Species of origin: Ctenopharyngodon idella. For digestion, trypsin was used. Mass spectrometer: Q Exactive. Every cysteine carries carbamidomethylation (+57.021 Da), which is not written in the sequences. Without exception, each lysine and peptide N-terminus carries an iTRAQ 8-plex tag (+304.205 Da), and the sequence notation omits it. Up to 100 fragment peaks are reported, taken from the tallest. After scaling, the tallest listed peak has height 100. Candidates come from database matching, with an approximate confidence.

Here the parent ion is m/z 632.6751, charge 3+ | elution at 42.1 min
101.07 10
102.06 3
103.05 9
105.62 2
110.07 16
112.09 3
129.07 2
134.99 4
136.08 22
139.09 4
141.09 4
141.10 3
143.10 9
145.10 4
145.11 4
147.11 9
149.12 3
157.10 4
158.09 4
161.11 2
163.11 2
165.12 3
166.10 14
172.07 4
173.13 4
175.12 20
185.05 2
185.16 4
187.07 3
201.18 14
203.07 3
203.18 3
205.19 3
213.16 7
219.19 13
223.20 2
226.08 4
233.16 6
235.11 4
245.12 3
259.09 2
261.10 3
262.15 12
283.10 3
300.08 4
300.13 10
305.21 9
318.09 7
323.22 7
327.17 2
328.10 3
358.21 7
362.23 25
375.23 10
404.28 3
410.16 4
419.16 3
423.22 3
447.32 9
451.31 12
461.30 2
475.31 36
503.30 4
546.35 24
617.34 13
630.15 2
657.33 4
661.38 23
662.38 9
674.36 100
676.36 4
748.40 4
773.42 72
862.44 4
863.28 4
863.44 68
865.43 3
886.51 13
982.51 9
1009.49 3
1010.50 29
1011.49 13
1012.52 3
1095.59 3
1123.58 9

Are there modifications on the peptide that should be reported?
Yes (deamidation on N4).

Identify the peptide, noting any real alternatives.
GLAN(+0.98)SDFLVGNQLSR
ID confidence: 0.99

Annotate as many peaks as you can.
[(674.36, "y6+"), (773.42, "y7+"), (863.44, "b6+"), (475.31, "b2+"), (1010.50, "b7+"), (362.23, "b1+"), (546.35, "b3+"), (661.38, "b4+"), (175.12, "y1+"), (617.34, "y5+"), (886.51, "y8+"), (262.15, "y2+"), (300.13, "internal-GNQ"), (101.07, "imm Q"), (375.23, "y3+"), (447.32, "a2+"), (305.21, "tag ion"), (1123.58, "b8+"), (982.51, "a7+"), (318.09, "internal-N(+0.98)SD"), (213.16, "internal-LV"), (358.21, "y3-NH3+"), (157.10, "internal-VG"), (185.16, "internal-LV-CO"), (300.08, "internal-N(+0.98)SD-H2O"), (158.09, "y1-NH3+"), (172.07, "internal-GN"), (503.30, "y4+"), (657.33, "y6-NH3+"), (748.40, "b5+"), (112.09, "imm R-NH3"), (203.07, "internal-N(+0.98)S"), (1095.59, "a8+"), (245.12, "y2-NH3+"), (187.07, "internal-AN(+0.98)"), (185.05, "internal-N(+0.98)S-H2O")]

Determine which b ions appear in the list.
b1, b2, b3, b4, b5, b6, b7 and b8.

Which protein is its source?
glutathione transferase (A1E2D1), residues 69 to 83.

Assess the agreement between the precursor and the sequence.
A theoretical m/z of 632.6758 puts the error at -1.1 ppm.